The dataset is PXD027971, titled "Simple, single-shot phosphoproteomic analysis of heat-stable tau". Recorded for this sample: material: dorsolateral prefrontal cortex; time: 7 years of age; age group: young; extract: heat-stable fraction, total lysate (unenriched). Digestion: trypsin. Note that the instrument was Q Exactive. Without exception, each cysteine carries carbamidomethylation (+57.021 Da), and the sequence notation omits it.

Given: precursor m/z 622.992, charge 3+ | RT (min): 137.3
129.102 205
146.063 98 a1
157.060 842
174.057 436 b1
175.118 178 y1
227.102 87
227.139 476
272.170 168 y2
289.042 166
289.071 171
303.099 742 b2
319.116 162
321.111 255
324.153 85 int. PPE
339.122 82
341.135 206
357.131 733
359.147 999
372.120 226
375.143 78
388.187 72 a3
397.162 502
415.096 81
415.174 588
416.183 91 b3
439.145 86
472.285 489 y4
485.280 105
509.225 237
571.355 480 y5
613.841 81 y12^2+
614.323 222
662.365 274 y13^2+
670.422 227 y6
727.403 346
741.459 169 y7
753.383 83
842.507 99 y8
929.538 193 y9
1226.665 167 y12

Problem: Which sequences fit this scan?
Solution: [+42.0106]-MELQPPEASTAVVSIPR 99%

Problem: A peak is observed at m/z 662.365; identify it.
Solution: m/z 662.365 is y13^2+: the last 13 residues (PPEASTAVVSIPR), charge 2+.